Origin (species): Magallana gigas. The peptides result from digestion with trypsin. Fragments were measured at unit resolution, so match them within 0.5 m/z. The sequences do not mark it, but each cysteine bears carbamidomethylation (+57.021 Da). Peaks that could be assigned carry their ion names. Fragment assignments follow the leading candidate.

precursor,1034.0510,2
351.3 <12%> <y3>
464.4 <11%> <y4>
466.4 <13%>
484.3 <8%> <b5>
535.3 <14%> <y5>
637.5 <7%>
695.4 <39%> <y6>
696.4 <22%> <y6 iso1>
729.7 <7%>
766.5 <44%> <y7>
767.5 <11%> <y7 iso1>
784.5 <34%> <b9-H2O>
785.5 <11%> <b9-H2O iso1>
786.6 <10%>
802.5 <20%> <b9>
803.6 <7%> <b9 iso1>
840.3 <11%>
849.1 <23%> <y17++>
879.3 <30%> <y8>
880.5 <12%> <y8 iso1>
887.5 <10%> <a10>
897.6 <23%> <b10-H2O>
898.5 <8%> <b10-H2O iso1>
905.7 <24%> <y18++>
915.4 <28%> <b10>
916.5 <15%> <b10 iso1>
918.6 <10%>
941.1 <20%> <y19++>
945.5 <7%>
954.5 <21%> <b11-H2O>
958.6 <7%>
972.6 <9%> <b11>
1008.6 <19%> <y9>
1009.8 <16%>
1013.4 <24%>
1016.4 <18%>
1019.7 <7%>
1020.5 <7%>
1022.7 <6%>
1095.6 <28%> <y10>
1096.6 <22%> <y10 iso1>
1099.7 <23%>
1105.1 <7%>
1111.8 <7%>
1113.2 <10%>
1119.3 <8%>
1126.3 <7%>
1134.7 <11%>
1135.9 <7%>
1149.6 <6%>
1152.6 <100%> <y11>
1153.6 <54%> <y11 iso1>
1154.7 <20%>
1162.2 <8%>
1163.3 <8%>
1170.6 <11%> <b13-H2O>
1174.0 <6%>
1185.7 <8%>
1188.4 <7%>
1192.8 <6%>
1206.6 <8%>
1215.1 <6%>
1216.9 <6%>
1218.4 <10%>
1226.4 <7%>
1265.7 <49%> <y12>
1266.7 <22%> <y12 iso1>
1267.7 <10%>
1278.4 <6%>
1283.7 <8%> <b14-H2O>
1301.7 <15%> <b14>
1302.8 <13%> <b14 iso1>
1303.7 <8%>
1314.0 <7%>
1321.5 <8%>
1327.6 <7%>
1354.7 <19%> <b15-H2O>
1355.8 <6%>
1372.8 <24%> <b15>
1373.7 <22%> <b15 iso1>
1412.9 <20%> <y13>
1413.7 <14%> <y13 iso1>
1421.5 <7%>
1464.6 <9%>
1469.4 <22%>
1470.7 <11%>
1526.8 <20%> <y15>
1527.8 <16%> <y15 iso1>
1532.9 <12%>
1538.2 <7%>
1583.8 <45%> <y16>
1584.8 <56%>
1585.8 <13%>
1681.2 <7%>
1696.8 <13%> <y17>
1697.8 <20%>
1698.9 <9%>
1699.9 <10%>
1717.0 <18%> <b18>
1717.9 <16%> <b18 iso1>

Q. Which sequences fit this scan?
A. SVAIIGGGFLGSELACALGFK (confidence 0.99)

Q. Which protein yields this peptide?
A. Apoptosis-inducing factor 1, mitochondrial (A0A8W8L5M8), residues 300 to 320 (other genes whose proteins hold it: 1).

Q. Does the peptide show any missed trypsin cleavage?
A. Missed sites: 0.

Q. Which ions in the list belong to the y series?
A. y3, y4, y5, y6, y7, y8, y9, y10, y11, y12, y13, y15, y16, y17, y18 and y19.

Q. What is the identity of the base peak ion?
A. mz=1152.6; ion=y11; description=the last 11 residues (GSELACALGFK), charge 1+